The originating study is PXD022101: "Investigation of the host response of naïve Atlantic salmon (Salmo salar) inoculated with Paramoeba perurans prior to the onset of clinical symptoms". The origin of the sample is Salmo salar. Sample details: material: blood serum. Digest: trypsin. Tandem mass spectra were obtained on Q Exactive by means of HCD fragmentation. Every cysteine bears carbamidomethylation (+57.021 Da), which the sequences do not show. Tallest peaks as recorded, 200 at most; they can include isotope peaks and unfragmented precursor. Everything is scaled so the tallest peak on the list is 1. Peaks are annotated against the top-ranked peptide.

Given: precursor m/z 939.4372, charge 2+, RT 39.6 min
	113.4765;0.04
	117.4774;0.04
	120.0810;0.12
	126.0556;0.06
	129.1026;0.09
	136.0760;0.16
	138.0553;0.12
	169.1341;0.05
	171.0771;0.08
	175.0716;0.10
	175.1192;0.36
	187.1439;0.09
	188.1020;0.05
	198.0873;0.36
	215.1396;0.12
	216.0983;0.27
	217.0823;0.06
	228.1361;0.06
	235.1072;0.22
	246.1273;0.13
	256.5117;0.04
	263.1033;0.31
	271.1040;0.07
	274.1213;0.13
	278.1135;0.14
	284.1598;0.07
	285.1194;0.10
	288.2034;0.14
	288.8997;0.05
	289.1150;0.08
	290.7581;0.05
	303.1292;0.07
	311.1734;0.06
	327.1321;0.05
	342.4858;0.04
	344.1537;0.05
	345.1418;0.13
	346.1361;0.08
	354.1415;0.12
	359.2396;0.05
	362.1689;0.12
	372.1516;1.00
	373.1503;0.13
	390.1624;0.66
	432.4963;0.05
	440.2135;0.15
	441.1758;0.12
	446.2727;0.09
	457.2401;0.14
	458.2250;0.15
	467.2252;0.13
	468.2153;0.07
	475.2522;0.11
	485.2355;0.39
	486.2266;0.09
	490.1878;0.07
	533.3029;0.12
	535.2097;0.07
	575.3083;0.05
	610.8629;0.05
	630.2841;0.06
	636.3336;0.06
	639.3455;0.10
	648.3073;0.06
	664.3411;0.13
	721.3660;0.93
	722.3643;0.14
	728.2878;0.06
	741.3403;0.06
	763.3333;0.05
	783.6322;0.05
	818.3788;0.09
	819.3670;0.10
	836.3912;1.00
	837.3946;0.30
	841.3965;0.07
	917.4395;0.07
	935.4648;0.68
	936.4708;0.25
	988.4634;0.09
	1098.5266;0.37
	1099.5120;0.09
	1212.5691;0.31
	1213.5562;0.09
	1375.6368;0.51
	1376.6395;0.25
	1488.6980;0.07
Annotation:
| m/z | ion |
|---|---|
| 175.1192 | y1+ |
| 288.2034 | y2+ |
| 359.2396 | y3+ |
| 446.2727 | y4+ |
| 533.3029 | y5+ |
| 664.3411 | y6+ |
| 721.3660 | y7+ |
| 836.3912 | y8+ |
| 935.4648 | y9+ |
| 1098.5266 | y10+ |
| 1212.5691 | y11+ |
| 1375.6368 | y12+ |
| 175.0716 | b2+ |
| 289.1150 | b3+ |
| 390.1624 | b4+ |
| 818.3788 | y8-H2O+ |
| 819.3670 | y8-NH3+ |
| 271.1040 | b3-H2O+ |
| 372.1516 | b4-H2O+ |
| 485.2355 | b5-H2O+ |
| 763.3333 | b7-NH3+ |
| 362.1689 | a4+ |
| 187.1439 | TI-CO internal |
| 188.1020 | NT-CO internal |
| 198.0873 | NT-H2O internal |
| 215.1396 | TI internal |
| 216.0983 | NT internal |
| 278.1135 | YN internal |
| 285.1194 | SNT-H2O internal |
| 303.1292 | SNT internal |
| 441.1758 | YNY internal |
| 136.0760 | immonium Y |
| 722.3643 | y7+ isotope |
| 837.3946 | y8+ isotope |
| 936.4708 | y9+ isotope |
| 1376.6395 | y12+ isotope |
Best candidate: SSNTIYNYVDGMSSALR (99%)
Modified residues: none
Molecular formula: C79H124N22O29S
Matched intensity: 69%
Bonds covered: 15 of 16
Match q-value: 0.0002
Stretches of unproven order: none